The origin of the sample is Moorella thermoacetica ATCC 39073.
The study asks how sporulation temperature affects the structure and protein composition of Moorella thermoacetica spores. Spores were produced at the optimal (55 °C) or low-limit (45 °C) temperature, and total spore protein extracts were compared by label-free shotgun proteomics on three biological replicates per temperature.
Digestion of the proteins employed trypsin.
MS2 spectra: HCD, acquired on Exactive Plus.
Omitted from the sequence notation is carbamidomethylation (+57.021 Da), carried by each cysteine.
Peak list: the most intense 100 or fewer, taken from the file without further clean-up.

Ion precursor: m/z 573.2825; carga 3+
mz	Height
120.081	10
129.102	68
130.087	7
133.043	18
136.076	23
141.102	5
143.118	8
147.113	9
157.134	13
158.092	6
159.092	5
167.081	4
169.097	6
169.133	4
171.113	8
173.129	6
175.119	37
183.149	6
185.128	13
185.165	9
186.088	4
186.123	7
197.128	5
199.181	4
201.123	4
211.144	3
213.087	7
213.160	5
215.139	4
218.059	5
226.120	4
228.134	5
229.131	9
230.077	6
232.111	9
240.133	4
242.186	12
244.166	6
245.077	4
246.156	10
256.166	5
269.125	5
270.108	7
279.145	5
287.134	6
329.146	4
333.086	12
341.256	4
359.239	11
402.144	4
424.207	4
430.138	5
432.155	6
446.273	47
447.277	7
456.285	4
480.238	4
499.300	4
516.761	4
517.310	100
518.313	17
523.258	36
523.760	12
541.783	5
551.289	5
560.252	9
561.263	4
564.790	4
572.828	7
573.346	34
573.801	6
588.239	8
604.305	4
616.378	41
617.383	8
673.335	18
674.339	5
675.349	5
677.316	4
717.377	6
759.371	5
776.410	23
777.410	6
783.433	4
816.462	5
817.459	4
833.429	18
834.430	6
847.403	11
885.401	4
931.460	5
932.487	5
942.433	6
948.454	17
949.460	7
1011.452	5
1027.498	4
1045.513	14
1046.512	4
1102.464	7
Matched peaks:
* 133.04 = immonium C(cam)
* 143.12 = int(VA-CO)
* 157.13 = int(IA-CO)
* 158.09 = y1-NH3
* 171.11 = int(VA)
* 173.13 = int(SI-CO)
* 175.12 = y1
* 185.13 = int(IA)
* 201.12 = int(SI)
* 213.09 = int(PN(deam))
* 218.06 = int(GC)
* 229.13 = y2-NH3
* 242.19 = b2
* 246.16 = y2
* 270.11 = int(PN(deam)G)
* 333.09 = int(DGC)
* 341.26 = b3
* 359.24 = y3
* 430.14 = int(DGCP)
* 432.16 = int(VDGC)
* 446.27 = y4
* 447.28 = y4 isotope
* 456.29 = b4
* 499.30 = y5-H2O
* 517.31 = y5
* 518.31 = y5 isotope
* 523.26 = y10^2
* 523.76 = y10^2 isotope
* 616.38 = y6
* 617.38 = y6 isotope
* 673.34 = b6
* 674.34 = b6 isotope
* 776.41 = y7
* 777.41 = y7 isotope
* 833.43 = y8
* 834.43 = y8 isotope
* 942.43 = b9
* 948.45 = y9
* 949.46 = y9 isotope
* 1027.50 = y10-H2O
* 1045.51 = y10
* 1046.51 = y10 isotope
* 1102.46 = b10
ID: IKVDGCPN(deam)GCVASIAR, probability 0.98
Mods: deamidation on N8
Precursor mass error: -1.8 ppm
Share of listed intensity explained: 60%
Backbone bonds with an ion: 13 of 15
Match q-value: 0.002
Order taken from the database: I1-K2, G5-C6